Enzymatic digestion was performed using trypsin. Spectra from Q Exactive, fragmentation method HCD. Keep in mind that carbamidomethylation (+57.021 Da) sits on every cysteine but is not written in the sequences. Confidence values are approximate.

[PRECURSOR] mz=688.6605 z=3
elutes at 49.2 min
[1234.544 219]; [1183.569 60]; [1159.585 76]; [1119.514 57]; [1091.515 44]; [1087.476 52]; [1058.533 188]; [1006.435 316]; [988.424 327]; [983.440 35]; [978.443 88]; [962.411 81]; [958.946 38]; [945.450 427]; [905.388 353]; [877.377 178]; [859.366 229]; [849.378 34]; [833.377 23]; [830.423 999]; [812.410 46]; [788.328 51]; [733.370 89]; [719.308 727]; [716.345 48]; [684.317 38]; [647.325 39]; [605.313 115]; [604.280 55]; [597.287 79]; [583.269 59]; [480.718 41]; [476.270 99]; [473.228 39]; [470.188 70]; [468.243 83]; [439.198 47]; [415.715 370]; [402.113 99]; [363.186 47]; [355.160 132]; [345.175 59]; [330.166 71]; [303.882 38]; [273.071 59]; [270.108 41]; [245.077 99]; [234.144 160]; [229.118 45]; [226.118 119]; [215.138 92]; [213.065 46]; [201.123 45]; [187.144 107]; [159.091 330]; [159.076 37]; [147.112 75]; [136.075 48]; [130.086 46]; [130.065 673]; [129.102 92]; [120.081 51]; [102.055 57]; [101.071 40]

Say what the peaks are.
147.112 y1, 234.144 y2, 363.186 y3, 476.270 y4, 605.313 y5, 733.370 y6, 830.423 y7, 415.715 y7²⁺, 945.450 y8, 473.228 y8²⁺, 1058.533 y9, 1159.585 y10, 604.280 b5, 719.308 b6, 905.388 b7, 1006.435 b8, 1119.514 b9, 1234.544 b10, 129.102 y1-H2O, 130.086 y1-NH3, 345.175 y3-H2O, 716.345 y6-NH3, 812.410 y7-H2O, 988.424 b8-H2O, 978.443 a8, 187.144 internal TL-CO, 201.123 internal LD-CO, 215.138 internal TL, 226.118 internal PQ, 229.118 internal LD, 330.166 internal TLD, 355.160 internal PQE, 468.243 internal PQEL, 470.188 internal DPQE, 597.287 internal PQELE, 684.317 internal PQELES, 101.071 Q immonium, 102.055 E immonium, 159.091 W immonium

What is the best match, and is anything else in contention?
  RWSSSDWTLDPQELESK [near certain, 99%]

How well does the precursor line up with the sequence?
Error 0.0 ppm vs. calculated m/z 688.6605.

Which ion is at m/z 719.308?
The signal at m/z 719.308 corresponds to b6, namely the first 6 residues (RWSSSD), charge 1+.